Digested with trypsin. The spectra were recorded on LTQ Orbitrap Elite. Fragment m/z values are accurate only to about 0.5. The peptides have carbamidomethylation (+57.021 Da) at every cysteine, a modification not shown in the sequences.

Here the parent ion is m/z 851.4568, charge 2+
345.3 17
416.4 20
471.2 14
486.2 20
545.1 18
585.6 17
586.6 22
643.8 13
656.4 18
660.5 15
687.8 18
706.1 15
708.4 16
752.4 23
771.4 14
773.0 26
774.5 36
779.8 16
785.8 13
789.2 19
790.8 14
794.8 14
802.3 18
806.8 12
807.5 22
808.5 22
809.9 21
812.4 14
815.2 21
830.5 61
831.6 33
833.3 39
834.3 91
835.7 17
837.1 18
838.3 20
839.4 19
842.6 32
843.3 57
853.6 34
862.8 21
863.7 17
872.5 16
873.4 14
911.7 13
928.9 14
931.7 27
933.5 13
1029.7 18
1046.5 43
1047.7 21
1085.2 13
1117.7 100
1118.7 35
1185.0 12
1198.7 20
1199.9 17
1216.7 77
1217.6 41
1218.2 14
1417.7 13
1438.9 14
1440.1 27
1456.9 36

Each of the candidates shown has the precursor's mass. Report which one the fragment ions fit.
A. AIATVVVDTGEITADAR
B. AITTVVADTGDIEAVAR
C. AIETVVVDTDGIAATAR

Answer: B
The number of matched b and y ions is 3 for A, 16 for B and 4 for C.

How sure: almost certain
Fragment assignments:
1117.7 → y11
1216.7 → y12
830.5 → y8
1046.5 → y10
1217.6 → y12 M+1
1456.9 → b15
1118.7 → y11 M+1
831.6 → y8 M+1
842.6 → parent-H2O²⁺
931.7 → y9
416.4 → y4
486.2 → b5
1198.7 → y12-H2O
545.1 → y5
656.4 → b7
585.6 → b6
345.3 → y3
872.5 → b9
1438.9 → b15-H2O
812.4 → y8-H2O
771.4 → b8
911.7 → b10-H2O